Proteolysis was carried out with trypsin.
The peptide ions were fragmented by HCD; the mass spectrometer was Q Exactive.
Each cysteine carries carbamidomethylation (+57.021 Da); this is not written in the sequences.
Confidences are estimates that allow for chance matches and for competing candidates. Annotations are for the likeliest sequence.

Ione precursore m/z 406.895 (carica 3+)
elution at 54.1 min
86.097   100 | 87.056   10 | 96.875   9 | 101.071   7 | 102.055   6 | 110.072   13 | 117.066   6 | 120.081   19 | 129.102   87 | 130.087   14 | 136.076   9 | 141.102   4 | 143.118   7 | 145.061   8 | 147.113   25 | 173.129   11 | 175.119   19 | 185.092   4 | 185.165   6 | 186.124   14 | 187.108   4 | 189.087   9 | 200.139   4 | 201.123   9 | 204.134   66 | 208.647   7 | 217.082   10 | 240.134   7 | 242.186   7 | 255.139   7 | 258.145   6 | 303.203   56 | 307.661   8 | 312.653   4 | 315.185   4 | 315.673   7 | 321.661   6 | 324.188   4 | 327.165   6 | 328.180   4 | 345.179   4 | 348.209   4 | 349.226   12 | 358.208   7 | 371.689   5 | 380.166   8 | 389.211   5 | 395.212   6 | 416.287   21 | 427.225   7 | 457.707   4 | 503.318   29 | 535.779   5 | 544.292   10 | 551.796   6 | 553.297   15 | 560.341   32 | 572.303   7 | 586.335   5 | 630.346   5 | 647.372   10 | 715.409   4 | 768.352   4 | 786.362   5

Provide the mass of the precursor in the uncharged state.
Multiplying (m/z − 1.00728) by 3 gives a neutral mass of 1217.663 Da.

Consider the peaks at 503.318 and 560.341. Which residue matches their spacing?
A gap of 57.023 fits glycine (G), residue mass 57.021.

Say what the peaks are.
y1 at 147.113, y2 at 204.134, y3 at 303.203, y4 at 416.287, y4(2+) at 208.647, y5 at 503.318, y6 at 560.341, y7 at 647.372, y7(2+) at 324.188, y11(2+) at 553.297, b2 at 242.186, b5 at 572.303, y1-H2O at 129.102, y1-NH3 at 130.087, y2-H2O at 186.124, y2-NH3 at 187.108, y7-NH3 at 630.346, y7-H2O(2+) at 315.185, y7-NH3(2+) at 315.673, y11-H2O(2+) at 544.292, b6-NH3(2+) at 321.661, b8-NH3 at 786.362, internal SG-CO at 117.066, internal SG at 145.061, internal SL-CO at 173.129, internal SE-CO at 189.087, internal SL at 201.123, internal SE at 217.082, internal GSL-H2O at 240.134, internal GSL at 258.145, internal KSE-H2O at 327.165, internal KSE at 345.179, imm(L/I) at 86.097, imm(N) at 87.056, imm(E) at 102.055

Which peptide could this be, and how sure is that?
{"LKSENSGSLVGK": 0.99}

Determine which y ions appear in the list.
y1, y2, y3, y4, y5, y6, y7 and y11.